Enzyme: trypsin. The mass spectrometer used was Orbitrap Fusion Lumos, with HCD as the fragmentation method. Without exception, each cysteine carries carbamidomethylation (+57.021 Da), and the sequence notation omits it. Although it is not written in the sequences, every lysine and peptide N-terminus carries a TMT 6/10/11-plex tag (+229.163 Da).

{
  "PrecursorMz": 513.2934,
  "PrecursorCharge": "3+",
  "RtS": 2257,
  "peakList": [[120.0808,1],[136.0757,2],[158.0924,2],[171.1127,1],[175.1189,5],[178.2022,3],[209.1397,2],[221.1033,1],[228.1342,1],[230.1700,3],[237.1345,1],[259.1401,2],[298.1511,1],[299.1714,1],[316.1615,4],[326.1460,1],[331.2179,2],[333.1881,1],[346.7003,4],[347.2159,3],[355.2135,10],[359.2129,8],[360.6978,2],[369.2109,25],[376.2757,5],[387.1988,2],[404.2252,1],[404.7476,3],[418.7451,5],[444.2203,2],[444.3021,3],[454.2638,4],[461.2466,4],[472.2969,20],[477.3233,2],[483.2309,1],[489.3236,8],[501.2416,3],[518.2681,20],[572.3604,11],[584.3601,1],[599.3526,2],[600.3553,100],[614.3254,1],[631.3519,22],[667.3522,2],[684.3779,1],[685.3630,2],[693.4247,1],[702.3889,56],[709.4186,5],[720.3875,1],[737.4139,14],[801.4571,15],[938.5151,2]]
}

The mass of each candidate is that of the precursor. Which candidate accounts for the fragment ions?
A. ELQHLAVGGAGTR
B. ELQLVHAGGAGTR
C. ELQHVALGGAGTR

ELQHVALGGAGTR (C). A count of matched b and y ions gives 12 for A, 9 for B and 16 for C.

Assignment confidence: 0.99
Fragment assignments:
y1-NH3	158.0924
VA internal	171.1127
y1	175.1189
HV-CO internal	209.1397
LGG internal	228.1342
tag ion	230.1700
HV internal	237.1345
y2-NH3	259.1401
ALGG internal	299.1714
y3-NH3	316.1615
a1	331.2179
y3	333.1881
b1	359.2129
b4-NH3²⁺	360.6978
b4²⁺	369.2109
y4-NH3	387.1988
y4	404.2252
b5²⁺	418.7451
y5-NH3	444.2203
a2	444.3021
b6²⁺	454.2638
y5	461.2466
b2	472.2969
y6-NH3	501.2416
y6	518.2681
a3	572.3604
b3	600.3553
y7-NH3	614.3254
y7	631.3519
y8-H2O	684.3779
y8-NH3	685.3630
y8	702.3889
a4	709.4186
b4-NH3	720.3875
b4	737.4139
y9	801.4571
y10	938.5151